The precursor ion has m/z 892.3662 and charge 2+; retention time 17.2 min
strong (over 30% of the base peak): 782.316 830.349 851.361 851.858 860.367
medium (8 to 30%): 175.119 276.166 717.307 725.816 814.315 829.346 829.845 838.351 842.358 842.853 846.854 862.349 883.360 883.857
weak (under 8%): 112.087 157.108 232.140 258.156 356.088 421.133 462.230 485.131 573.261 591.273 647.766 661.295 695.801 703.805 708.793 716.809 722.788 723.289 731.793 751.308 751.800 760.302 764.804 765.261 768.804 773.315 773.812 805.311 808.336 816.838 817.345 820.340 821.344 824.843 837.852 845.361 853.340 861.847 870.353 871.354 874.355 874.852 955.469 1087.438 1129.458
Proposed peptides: {"M(+15.99)ADEAGSEAHREGETR and a sodium ion in place of a proton (+21.982 Da), position not fixed by the fragments": "40%"}
Identified fragments: 112.087 imm R-NH3; 157.108 y1-H2O; 175.119 y1; 258.156 y2-H2O; 276.166 y2; 356.088 b3; 421.133 b4-CH4SO; 462.230 y4; 485.131 b4; 573.261 y5-H2O; 591.273 y5; 765.261 b8-CH4SO; 805.311 b15^2+; 860.367 precursor-CH4SO^2+; 883.360 precursor-H2O^2+; 883.857 precursor-NH3^2+; 955.469 y8; 1129.458 b11-CH4SO

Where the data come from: The sample was taken from Mus musculus. Sample conditions: strain: CD1; material: plasma; extract: heparin-bound fraction; health: normal pancreas. Peptides were produced with trypsin as the protease. Instrument of acquisition: Q Exactive.